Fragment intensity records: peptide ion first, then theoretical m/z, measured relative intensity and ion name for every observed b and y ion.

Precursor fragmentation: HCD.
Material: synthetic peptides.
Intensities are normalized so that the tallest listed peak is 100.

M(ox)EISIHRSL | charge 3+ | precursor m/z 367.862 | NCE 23
```text
110.071 = 11 "immonium H"
132.102 = 5 "y1"
219.134 = 4 "y2"
256.651 = 42 "y4++"
277.085 = 6 "b2"
313.193 = 19 "y5++"
356.709 = 100 "y6++"
375.235 = 32 "y3"
390.169 = 4 "b3"
413.251 = 88 "y7++"
477.201 = 2 "b4"
477.772 = 29 "y8++"
512.294 = 76 "y4"
590.285 = 1 "b5"
625.378 = 12 "y5"
712.410 = 25 "y6"
```

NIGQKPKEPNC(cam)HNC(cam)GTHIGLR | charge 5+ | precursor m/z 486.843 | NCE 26
```text
175.119 = 8 "y1"
228.134 = 16 "b2"
229.658 = 4 "y4++"
298.187 = 8 "y5++"
345.224 = 28 "y3"
457.237 = 4 "y8++"
458.309 = 20 "y4"
512.570 = 40 "y13+++"
514.259 = 12 "y9++"
582.788 = 96 "y10++"
595.367 = 4 "y5"
598.283 = 4 "y15+++"
630.633 = 100 "y16+++"
662.804 = 8 "y11++"
673.332 = 24 "y17+++"
768.351 = 12 "y13++"
832.873 = 4 "y14++"
```

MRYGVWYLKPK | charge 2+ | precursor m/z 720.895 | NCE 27
```text
147.113 = 5 "y1"
244.166 = 92 "y2"
288.149 = 3 "b2"
372.261 = 11 "y3"
478.726 = 3 "b7++"
485.345 = 2 "y4"
535.268 = 1 "b8++"
607.302 = 3 "b5"
647.842 = 12 "b10++"
793.381 = 7 "b6"
834.487 = 2 "y6"
956.445 = 16 "b7"
1069.529 = 35 "b8"
1153.641 = 3 "y9"
1197.624 = 100 "b9"
```

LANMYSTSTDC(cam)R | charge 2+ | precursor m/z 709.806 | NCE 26
```text
175.119 = 2 "y1"
185.128 = 14 "b2"
299.171 = 48 "b3"
335.150 = 19 "y2"
430.212 = 14 "b4"
450.177 = 5 "y3"
551.224 = 9 "y4"
560.724 = 1 "y9++"
593.275 = 12 "b5"
617.745 = 9 "y10++"
638.256 = 22 "y5"
653.264 = 3 "y11++"
680.307 = 2 "b6"
739.304 = 29 "y6"
826.336 = 100 "y7"
989.399 = 91 "y8"
1084.462 = 1 "b10"
1120.440 = 22 "y9"
1234.483 = 16 "y10"
1305.520 = 5 "y11"
```

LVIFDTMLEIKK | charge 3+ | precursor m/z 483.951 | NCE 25
```text
147.113 = 3 "y1"
213.160 = 26 "b2"
275.208 = 2 "y2"
315.713 = 1 "y5++"
326.244 = 1 "b3"
388.292 = 2 "y3"
431.757 = 2 "y7++"
489.270 = 5 "y8++"
517.334 = 5 "y4"
562.805 = 29 "y9++"
619.347 = 100 "y10++"
630.419 = 7 "y5"
668.881 = 16 "y11++"
689.387 = 1 "b6"
761.459 = 4 "y6"
862.507 = 6 "y7"
977.534 = 19 "y8"
1124.602 = 8 "y9"
```

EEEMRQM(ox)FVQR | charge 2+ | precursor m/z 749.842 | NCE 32
```text
175.119 = 100 "y1"
259.092 = 19 "b2"
303.178 = 29 "y2"
388.135 = 15 "b3"
402.246 = 18 "y3"
475.689 = 5 "b7++"
549.314 = 19 "y4"
556.279 = 41 "y8++"
620.800 = 23 "y9++"
685.321 = 20 "y10++"
696.350 = 10 "y5"
803.335 = 5 "b6"
824.408 = 12 "y6"
950.371 = 4 "b7"
1097.439 = 7 "b8"
1196.507 = 9 "b9"
```

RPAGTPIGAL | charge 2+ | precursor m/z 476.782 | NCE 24
```text
132.102 = 50 "y1"
203.139 = 24 "y2"
254.161 = 1 "b2"
260.160 = 22 "y3"
290.664 = 13 "b6++"
325.198 = 1 "b3"
347.206 = 6 "b7++"
375.716 = 71 "b8++"
411.235 = 100 "b9++"
470.297 = 14 "y5"
483.267 = 21 "b5"
693.404 = 49 "b7"
750.426 = 53 "b8"
821.463 = 43 "b9"
```

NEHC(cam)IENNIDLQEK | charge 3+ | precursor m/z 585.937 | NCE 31
```text
147.113 = 14 "y1"
244.093 = 3 "b2"
276.155 = 14 "y2"
381.152 = 4 "b3"
404.214 = 9 "y3"
449.180 = 3 "b7++"
506.201 = 8 "b8++"
517.298 = 25 "y4"
541.182 = 15 "b4"
632.325 = 100 "y5"
654.266 = 24 "b5"
745.409 = 23 "y6"
783.309 = 17 "b6"
859.452 = 9 "y7"
897.352 = 10 "b7"
973.495 = 4 "y8"
1011.395 = 18 "b8"
```

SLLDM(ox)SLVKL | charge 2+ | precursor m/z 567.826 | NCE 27
```text
132.102 = 13 "y1"
201.123 = 59 "b2"
260.197 = 44 "y2"
314.207 = 8 "b3"
353.712 = 3 "y6++"
359.265 = 10 "y3"
411.225 = 2 "y7++"
429.234 = 3 "b4"
467.768 = 38 "y8++"
472.349 = 2 "y4"
502.278 = 3 "b9++"
524.310 = 6 "y9++"
559.381 = 5 "y5"
576.270 = 7 "b5"
663.302 = 3 "b6"
706.417 = 20 "y6"
776.386 = 6 "b7"
821.444 = 58 "y7"
875.454 = 13 "b8"
934.528 = 100 "y8"
1003.549 = 9 "b9"
```

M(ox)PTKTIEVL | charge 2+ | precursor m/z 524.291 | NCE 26
```text
132.102 = 61 "y1"
231.170 = 56 "y2"
245.095 = 18 "b2"
344.689 = 2 "b6++"
346.143 = 3 "b3"
360.213 = 4 "y3"
409.210 = 48 "b7++"
450.774 = 3 "y8++"
458.744 = 100 "b8++"
474.238 = 4 "b4"
575.286 = 5 "b5"
688.370 = 14 "b6"
702.440 = 4 "y6"
803.487 = 9 "y7"
817.412 = 100 "b7"
900.540 = 13 "y8"
916.481 = 39 "b8"
```

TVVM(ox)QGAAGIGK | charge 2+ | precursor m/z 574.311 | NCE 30
```text
147.113 = 6 "y1"
201.123 = 100 "b2"
204.134 = 42 "y2"
300.192 = 25 "b3"
317.218 = 5 "y3"
374.240 = 22 "y4"
424.718 = 38 "y9++"
445.277 = 20 "y5"
447.227 = 11 "b4"
474.253 = 83 "y10++"
516.314 = 9 "y6"
523.787 = 3 "y11++"
573.336 = 60 "y7"
575.286 = 3 "b5"
632.307 = 2 "b6"
701.394 = 66 "y8"
703.344 = 2 "b7"
774.381 = 2 "b8"
831.403 = 4 "b9"
848.429 = 77 "y9"
944.487 = 2 "b10"
947.498 = 82 "y10"
1046.566 = 2 "y11"
```